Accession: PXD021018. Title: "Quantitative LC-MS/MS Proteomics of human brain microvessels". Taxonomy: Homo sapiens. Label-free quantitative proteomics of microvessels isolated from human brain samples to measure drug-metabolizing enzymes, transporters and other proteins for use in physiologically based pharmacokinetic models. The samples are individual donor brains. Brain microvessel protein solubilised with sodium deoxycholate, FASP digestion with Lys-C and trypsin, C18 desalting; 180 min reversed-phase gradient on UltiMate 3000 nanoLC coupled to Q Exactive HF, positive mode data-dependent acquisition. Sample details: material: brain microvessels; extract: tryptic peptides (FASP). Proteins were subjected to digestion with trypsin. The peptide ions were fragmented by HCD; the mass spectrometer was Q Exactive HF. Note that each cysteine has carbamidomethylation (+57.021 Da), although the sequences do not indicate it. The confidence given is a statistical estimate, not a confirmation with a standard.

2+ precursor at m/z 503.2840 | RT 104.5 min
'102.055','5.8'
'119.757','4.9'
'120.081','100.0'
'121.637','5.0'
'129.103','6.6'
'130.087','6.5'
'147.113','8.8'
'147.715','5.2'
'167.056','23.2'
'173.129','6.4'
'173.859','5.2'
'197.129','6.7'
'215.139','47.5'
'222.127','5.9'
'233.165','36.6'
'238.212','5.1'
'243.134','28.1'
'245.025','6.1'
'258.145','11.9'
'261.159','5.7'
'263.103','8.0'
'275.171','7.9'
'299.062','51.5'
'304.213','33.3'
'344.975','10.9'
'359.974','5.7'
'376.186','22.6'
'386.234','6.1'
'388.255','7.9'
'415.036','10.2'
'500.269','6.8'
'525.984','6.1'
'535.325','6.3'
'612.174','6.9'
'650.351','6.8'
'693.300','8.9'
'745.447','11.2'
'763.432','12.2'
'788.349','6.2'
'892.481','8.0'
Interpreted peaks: 147.113 -> y1 +K; 275.171 -> y2 +Q; 388.255 -> y3 +L; 535.325 -> y4 +F; 650.351 -> y5 +D; 763.432 -> y6 +I; 892.481 -> y7 +E; 243.134 -> b2 +IE; 129.103 -> y1-H2O; 130.087 -> y1-NH3; 258.145 -> y2-NH3; 215.139 -> a2; 233.165 -> internal FL-CO; 261.159 -> internal FL; 263.103 -> internal DF; 376.186 -> internal IDF; 102.055 -> Imm-E; 120.081 -> Imm-F
Shortlist:
- IEIDFLQK, 99%
Mods: none
Mass error: -0.8 ppm
Protein: Vesicle-fusing ATPase (NSF, P46459)
Residues: 97-104
Measured neutral mass: 1004.553 Da
Residues whose order the peaks leave open: none